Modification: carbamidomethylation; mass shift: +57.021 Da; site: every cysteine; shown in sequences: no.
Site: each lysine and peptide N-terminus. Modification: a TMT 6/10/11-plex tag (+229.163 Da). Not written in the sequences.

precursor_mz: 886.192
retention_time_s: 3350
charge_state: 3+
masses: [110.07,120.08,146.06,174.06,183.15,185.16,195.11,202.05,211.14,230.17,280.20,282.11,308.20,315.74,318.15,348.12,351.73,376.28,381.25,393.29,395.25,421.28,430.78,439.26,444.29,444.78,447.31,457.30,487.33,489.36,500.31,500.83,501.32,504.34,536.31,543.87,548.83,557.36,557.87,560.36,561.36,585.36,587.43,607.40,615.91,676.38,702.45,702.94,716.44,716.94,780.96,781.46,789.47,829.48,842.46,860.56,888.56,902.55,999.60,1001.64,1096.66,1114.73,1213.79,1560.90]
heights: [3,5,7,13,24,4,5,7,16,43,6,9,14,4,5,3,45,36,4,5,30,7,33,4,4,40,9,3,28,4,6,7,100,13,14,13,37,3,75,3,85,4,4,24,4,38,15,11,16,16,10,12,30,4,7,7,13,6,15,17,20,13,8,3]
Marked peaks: 183.15 int(PI-CO) | 195.11 int(PP) | 211.14 int(PI) | 230.17 cleaved tag | 308.20 int(PPI) | 318.15 int(VW[+31.9898]) | 348.12 int(W[+31.9898]E) | 351.73 b2^2+ | 376.28 y1 | 395.25 b3^2+ | 421.28 int(PPII) | 439.26 int(PIID) | 444.78 b4^2+ | 447.31 y2 | 500.31 y8^2+ | 501.32 b5^2+ | 504.34 y3 | 536.31 int(PPIID) | 548.83 y9^2+ | 557.87 b6^2+ | 561.36 y4 | 587.43 b1 | 607.40 b7^2+ | 676.38 y5 | 702.45 b2 | 716.44 b8^2+ | 716.94 b8^2+ isotope | 780.96 b9^2+ | 781.46 b9^2+ isotope | 789.47 y6 | 829.48 b10^2+ | 860.56 a4 | 888.56 b4 | 902.55 y7 | 999.60 y8 | 1001.64 b5 | 1096.66 y9 | 1114.73 b6 | 1213.79 b7 | 1560.90 b9
Putative IDs: {"KDSVLLVW[+31.9898]EPPIIDGGAK": "90%"}
Modifications: dioxidation on W8 | Matched intensity: 82% | Bonds covered: 17 of 17 | Organism: Mus musculus | Order not fixed by the main ion series: none

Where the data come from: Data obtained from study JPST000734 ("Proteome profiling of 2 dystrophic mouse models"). Derived from Mus musculus. Conditions of this sample: strain: C57BL/6 background; material: tibialis anterior muscle; health: mixed: healthy and Duchenne muscular dystrophy models; time: 16 weeks of age; multiplexed genotypes: wild type, mdx, mdx52 (3 mice each); fraction: IEF fraction 64. The proteins were cleaved with trypsin. Acquisition details: instrument Q Exactive, fragmentation HCD.